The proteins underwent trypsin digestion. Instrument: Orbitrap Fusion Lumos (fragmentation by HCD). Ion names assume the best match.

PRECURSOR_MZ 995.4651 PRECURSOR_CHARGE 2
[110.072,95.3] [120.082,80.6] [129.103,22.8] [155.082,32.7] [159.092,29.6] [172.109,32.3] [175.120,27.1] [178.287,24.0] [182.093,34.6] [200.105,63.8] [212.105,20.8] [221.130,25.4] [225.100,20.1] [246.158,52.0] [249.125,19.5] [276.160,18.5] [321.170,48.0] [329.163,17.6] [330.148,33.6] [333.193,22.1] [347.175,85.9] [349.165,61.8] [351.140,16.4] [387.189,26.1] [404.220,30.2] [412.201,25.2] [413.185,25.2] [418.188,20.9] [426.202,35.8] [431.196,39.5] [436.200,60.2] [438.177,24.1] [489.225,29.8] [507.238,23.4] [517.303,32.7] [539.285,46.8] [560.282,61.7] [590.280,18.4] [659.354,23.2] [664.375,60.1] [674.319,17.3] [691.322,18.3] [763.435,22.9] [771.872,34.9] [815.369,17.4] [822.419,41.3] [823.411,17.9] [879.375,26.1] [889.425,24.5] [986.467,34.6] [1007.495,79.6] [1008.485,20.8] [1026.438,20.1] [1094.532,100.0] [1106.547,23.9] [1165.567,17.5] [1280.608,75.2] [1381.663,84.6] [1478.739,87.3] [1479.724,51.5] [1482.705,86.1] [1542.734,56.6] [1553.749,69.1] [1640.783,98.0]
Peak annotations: {"imm. F": 120.082, "y1-18": 129.103, "a2": 172.109, "b2-18": 182.093, "b2": 200.105, "y2": 276.160, "b3-18": 329.163, "b3-17": 330.148, "b3": 347.175, "y3-17": 387.189, "y3": 404.220, "b4-17": 431.196, "y4": 517.303, "y5": 664.375, "y13^2": 771.872, "precursor-18^2": 986.467, "y13-64": 1478.739, "y13": 1542.734}
ID: QAFTPSSTM[Oxidation]MEVFLQEK
Reliability: about even
Next best: QAFTPSSTMM[Oxidation]EVFLQEK [about even]
The doubt is over which residue is modified.